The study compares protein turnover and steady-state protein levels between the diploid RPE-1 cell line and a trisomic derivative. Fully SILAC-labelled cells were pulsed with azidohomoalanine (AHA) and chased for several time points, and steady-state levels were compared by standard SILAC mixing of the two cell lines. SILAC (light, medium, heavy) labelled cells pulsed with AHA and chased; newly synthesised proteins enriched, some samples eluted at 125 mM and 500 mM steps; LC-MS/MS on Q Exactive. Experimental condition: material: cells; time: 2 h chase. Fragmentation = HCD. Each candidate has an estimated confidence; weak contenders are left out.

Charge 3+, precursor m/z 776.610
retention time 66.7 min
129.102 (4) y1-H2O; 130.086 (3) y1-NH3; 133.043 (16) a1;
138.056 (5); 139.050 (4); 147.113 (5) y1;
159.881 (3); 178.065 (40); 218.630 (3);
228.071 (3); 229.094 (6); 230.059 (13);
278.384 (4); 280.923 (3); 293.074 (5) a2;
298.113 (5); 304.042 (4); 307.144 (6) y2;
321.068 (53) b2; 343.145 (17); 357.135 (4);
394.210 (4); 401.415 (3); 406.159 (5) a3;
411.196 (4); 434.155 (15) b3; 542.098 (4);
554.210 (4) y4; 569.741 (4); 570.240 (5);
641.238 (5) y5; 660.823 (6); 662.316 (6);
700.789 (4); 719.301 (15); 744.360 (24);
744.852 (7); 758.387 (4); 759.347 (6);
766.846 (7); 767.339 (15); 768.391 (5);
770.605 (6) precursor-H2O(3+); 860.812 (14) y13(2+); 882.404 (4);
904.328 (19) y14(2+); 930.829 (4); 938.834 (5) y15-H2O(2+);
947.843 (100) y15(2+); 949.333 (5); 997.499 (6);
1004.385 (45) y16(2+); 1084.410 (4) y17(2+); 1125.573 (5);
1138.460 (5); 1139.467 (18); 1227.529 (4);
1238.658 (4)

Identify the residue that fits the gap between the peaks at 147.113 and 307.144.
A gap of 160.031 fits cysteine (C) with carbamidomethylation, residue mass 160.031.

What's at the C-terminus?
That is lysine (K).

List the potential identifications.
C[Carbamidomethyl]C[Carbamidomethyl]ISSC[Carbamidomethyl]C[Carbamidomethyl]RPSC[Carbamidomethyl]C[Carbamidomethyl]VSSC[Carbamidomethyl]C[Carbamidomethyl]K
Certainty: 0.90
Competing matches: n/a

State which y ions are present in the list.
y1, y2, y4, y5, y13, y14, y15, y16 and y17.

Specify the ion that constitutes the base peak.
At m/z 947.843 the ion is y15(2+), which denotes the last 15 residues (SSCCRPSCCVSSCCK), charge 2+.

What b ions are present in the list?
b2 and b3.